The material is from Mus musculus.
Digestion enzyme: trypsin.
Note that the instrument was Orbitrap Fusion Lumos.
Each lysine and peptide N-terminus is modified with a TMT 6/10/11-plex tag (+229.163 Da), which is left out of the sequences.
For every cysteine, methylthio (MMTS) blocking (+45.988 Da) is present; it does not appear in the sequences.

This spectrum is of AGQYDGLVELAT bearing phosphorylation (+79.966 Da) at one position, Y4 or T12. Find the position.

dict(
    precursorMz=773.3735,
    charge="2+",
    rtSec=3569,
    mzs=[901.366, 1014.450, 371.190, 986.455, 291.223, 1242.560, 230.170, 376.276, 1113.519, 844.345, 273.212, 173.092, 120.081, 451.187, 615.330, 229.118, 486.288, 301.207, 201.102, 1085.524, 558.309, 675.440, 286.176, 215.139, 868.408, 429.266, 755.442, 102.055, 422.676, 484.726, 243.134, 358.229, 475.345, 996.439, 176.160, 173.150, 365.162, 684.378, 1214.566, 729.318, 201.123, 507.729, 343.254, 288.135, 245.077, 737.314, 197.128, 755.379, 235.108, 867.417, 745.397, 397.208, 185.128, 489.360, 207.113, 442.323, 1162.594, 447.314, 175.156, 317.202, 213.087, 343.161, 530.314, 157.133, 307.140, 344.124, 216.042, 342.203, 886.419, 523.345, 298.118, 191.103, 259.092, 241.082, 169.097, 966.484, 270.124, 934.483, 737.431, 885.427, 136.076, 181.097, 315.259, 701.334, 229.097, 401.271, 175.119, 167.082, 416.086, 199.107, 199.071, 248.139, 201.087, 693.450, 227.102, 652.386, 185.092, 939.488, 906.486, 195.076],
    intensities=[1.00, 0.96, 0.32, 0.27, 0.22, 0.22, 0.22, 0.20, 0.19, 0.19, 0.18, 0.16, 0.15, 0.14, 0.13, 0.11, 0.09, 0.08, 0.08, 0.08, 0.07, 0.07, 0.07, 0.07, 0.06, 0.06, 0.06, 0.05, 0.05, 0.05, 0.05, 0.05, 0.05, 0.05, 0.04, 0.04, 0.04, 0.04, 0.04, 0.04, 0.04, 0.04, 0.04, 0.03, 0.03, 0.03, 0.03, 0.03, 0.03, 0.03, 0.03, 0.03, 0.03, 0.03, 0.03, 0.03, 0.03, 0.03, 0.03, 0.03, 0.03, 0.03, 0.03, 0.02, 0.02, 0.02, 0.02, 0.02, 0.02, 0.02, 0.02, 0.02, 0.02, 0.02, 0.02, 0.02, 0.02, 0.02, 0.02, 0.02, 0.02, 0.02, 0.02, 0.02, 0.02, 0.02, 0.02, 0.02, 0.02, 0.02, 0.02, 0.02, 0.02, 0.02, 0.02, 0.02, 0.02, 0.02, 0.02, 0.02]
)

Compatible with b6+ at 901.366, b7+ at 1014.450 and b9+ at 1242.560: Y4. Not compatible: T12. So it is Y4: AGQY(ph)DGLVELAT.

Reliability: firm
Identified fragments: 102.06 (y1-H2O+), 136.08 (immonium Y), 157.13 (internal LA-CO), 173.09 (y2-H2O+), 185.13 (internal LA), 191.10 (y2+), 201.12 (internal VE-CO), 215.14 (internal EL-CO), 216.04 (immonium Y(ph)), 229.12 (internal VE), 230.17 (intact tag), 243.13 (internal EL), 273.21 (a1+), 286.18 (y3-H2O+), 301.21 (b1+), 342.20 (internal LVE), 358.23 (b2+), 416.09 (internal Y(ph)DG), 486.29 (b3+), 729.32 (b4+), 844.35 (b5+), 901.37 (b6+), 986.46 (a7+), 996.44 (b7-H2O+), 1014.45 (b7+), 1085.52 (a8+), 1113.52 (b8+), 1214.57 (a9+), 1242.56 (b9+)